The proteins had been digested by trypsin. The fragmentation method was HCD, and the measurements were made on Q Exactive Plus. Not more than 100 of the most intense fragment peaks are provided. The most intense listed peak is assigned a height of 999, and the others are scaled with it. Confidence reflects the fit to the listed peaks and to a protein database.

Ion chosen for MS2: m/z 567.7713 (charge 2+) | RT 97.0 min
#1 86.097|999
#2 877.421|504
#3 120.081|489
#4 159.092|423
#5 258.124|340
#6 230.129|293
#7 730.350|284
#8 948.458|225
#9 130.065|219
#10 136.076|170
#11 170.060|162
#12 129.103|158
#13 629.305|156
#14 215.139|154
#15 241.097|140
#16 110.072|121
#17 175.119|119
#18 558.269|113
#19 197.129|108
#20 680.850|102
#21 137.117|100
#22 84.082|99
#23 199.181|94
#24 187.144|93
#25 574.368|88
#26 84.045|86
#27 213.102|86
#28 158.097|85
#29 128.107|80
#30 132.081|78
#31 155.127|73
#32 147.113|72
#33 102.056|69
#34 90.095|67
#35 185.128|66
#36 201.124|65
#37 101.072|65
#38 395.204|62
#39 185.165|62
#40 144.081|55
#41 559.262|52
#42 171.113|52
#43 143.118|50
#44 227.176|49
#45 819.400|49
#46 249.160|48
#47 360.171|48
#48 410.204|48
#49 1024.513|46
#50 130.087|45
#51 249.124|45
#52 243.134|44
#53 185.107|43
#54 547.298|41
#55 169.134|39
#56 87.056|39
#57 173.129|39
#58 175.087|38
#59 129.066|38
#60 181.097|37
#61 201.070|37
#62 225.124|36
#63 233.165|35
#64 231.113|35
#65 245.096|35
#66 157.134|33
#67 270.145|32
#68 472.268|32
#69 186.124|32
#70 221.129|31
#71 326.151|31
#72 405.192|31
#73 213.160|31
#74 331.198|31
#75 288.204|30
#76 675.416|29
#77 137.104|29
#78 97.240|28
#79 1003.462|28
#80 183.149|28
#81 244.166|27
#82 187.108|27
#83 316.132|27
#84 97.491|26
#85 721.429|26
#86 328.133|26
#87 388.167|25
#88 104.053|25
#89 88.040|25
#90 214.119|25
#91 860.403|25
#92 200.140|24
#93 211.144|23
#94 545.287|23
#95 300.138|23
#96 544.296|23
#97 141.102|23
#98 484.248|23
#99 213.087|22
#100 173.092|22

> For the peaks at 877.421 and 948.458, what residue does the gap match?
The gap equals 71.037 and corresponds to alanine (A), which has a residue mass of 71.037.

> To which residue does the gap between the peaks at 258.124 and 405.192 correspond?
Here the gap is 147.068, a match for phenylalanine (F) with its residue mass of 147.068.

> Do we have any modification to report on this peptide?
No modifications to list.

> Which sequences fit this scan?
1) WAFTAYGYR (0.99)

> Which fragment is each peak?
877.421	y7
120.081	imm F
159.092	imm W
258.124	b2
230.129	a2
730.350	y6
948.458	y8
136.076	imm Y
629.305	y5
175.119	y1
558.269	y4
395.204	y3
559.262	precursor-17^2+
405.192	b3
860.403	y7-17

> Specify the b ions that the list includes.
b2 and b3.